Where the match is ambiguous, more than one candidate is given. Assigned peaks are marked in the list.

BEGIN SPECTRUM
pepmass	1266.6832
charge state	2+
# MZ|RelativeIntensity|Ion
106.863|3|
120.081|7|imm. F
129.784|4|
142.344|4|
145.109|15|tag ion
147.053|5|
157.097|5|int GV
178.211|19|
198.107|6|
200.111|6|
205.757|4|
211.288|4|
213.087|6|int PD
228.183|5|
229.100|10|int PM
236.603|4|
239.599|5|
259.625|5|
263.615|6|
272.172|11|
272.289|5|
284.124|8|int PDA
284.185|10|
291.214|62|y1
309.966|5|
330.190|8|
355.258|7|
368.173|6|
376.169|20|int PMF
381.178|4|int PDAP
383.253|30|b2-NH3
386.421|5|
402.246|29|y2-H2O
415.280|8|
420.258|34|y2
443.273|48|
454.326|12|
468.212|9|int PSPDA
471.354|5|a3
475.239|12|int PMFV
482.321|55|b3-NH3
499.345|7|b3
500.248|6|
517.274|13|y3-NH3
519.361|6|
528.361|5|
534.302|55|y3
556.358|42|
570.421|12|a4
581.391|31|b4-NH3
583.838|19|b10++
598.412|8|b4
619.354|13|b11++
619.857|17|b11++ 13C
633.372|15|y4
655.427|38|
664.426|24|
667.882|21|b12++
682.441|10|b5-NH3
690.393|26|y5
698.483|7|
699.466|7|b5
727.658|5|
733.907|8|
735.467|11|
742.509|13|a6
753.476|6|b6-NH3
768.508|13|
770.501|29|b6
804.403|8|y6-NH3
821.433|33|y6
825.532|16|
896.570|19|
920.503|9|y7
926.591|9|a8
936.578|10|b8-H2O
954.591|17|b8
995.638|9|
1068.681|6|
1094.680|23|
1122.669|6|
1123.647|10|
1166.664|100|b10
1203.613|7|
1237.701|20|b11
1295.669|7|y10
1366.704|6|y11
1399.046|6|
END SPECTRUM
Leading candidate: [iTRAQ4plex]-RVVVTAPSPDAPMFVMGVNEK[iTRAQ4plex], very high, 99%
Modified residues: an iTRAQ 4-plex tag on the N-terminus and an iTRAQ 4-plex tag on K21 | Precursor mass error: +1.4 ppm | Cleavages seen: 15 of 20 | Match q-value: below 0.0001 | Taxon: Mus musculus | Neutral mass: 2531.352 Da | Order not fixed by the main ion series: R1-V3, P7-S8, P9-D10, M13-F14

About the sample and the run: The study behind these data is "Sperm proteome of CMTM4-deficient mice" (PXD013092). The material is from Mus musculus. Conditions of this sample: material: sperm; itraq mix: Cmtm4 knockout and wild type. Protease for the digest: trypsin. Acquired on Q Exactive.